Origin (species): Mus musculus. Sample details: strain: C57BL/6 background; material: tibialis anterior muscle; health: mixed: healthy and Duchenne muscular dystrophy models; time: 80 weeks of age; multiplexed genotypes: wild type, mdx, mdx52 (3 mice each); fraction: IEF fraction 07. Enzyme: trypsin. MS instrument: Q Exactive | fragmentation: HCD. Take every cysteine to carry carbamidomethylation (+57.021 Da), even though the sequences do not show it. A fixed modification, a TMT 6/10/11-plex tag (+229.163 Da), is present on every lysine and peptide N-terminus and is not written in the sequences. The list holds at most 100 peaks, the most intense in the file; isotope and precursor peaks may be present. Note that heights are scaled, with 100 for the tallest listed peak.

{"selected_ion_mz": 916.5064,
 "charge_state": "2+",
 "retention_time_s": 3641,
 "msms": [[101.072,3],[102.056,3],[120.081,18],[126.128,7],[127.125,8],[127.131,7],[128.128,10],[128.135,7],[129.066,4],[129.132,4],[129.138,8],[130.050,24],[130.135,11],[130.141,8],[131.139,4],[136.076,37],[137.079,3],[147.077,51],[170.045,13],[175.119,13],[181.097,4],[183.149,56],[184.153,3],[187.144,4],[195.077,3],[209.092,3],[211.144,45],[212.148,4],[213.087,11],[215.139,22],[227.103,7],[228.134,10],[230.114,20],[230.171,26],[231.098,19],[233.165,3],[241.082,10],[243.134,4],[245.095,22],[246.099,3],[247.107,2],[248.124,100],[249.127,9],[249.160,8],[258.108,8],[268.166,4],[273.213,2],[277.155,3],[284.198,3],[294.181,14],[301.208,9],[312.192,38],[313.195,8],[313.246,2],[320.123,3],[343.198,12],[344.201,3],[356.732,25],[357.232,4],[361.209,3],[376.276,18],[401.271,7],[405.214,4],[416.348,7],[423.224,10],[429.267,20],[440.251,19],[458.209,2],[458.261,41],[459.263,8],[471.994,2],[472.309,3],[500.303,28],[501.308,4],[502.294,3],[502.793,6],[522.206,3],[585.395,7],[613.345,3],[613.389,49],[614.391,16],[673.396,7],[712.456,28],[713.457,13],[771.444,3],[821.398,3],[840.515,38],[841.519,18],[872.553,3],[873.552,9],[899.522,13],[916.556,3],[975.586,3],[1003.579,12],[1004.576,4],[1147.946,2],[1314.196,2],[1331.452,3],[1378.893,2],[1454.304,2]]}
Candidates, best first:
1. AQALVQYLEEPLTQ [0.99]
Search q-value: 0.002 | From protein: Ragulator complex protein LAMTOR2 (Lamtor2, Q9JHS3) | Protein positions: 108-121 | Organism: Mus musculus | Neutral mass: 1830.998 Da | Stretches of unproven order: L8-E10
Peaks accounted for: 101.072 is imm(Q); 102.056 is imm(E); 126.128 is tag reporter; 127.125 is tag reporter; 127.131 is tag reporter; 128.128 is tag reporter; 128.135 is tag reporter; 129.066 is y1-H2O; 129.132 is tag reporter; 129.138 is tag reporter; 130.135 is tag reporter; 130.141 is tag reporter; 131.139 is tag reporter; 136.076 is imm(Y); 137.079 is imm(Y) M+1; 147.077 is y1; 183.149 is internal PL-CO; 184.153 is internal PL-CO M+1; 187.144 is internal LT-CO; 209.092 is internal EP-H2O; 211.144 is internal PL; 212.148 is internal PL M+1; 215.139 is internal LT; 227.103 is internal EP; 228.134 is internal VQ; 230.114 is y2-H2O; 230.171 is tag ion; 231.098 is y2-NH3; 243.134 is internal LE; 248.124 is y2; 249.127 is y2 M+1; 249.160 is internal YL-CO; 273.213 is a1; 277.155 is internal YL; 284.198 is internal ALV; 294.181 is internal PLT-H2O; 301.208 is b1; 312.192 is internal PLT; 313.195 is internal PLT M+1; 343.198 is y3-H2O; 344.201 is y3-H2O M+1; 361.209 is y3; 401.271 is a2; 405.214 is internal QYL; 429.267 is b2; 440.251 is y4-H2O; 458.261 is y4; 459.263 is y4 M+1; 472.309 is a3; 500.303 is b3; 501.308 is b3 M+1; 585.395 is a4; 613.389 is b4; 614.391 is b4 M+1; 712.456 is b5; 713.457 is b5 M+1; 840.515 is b6; 841.519 is b6 M+1; 975.586 is a7; 1003.579 is b7; 1004.576 is b7 M+1